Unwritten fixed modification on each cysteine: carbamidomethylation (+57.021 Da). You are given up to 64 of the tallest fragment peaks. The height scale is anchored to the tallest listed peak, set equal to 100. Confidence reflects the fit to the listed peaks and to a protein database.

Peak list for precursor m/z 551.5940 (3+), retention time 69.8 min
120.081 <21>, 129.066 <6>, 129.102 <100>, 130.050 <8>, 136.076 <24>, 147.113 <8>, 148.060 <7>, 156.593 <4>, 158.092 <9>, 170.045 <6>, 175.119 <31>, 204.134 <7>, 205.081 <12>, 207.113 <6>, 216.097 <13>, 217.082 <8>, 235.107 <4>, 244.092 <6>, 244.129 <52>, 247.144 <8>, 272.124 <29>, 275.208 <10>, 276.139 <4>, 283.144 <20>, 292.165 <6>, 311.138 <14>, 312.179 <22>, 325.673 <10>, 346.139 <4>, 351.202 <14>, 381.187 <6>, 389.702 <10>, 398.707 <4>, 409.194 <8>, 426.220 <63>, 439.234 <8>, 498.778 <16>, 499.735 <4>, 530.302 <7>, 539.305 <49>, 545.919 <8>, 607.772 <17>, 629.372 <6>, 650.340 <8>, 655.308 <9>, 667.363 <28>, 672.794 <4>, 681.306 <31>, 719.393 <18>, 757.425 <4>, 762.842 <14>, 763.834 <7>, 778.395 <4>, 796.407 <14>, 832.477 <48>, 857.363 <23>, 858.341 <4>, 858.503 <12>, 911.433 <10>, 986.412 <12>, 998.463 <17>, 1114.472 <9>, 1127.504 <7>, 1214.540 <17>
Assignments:
175.119  y_1
312.179  y_2
156.593  y_2 2+
426.220  y_3
539.305  y_4
667.363  y_5
796.407  y_6
398.707  y_6 2+
911.433  y_7
998.463  y_8
499.735  y_8 2+
1127.504  y_9
1214.540  y_10
607.772  y_10 2+
681.306  y_11 2+
762.842  y_12 2+
292.165  b_2
439.234  b_3
655.308  b_5
857.363  b_7
986.412  b_8
1114.472  b_9
158.092  y_1-NH3
409.194  y_3-NH3
650.340  y_5-NH3
325.673  y_5-NH3 2+
778.395  y_6-H2O
389.702  y_6-H2O 2+
672.794  y_11-NH3 2+
545.919  parent-NH3 3+
207.113  internal FS-CO
217.082  internal SE
235.107  internal FS
283.144  internal YF-CO
311.138  internal YF
120.081  imm F
136.076  imm Y
Sequences that fit:
1) KYFSESDEQINHR 99%
Modified residues: none | Explained intensity: 57% | Bond coverage: 12 of 12 | Precursor neutral mass: 1651.760 Da

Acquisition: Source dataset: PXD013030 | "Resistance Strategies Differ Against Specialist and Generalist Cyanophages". Conditions of this sample: organism: Synechococcus; treatment: cyanophage infection. The peptides come from proteins digested with trypsin. MS2 spectra: HCD, acquired on Q Exactive.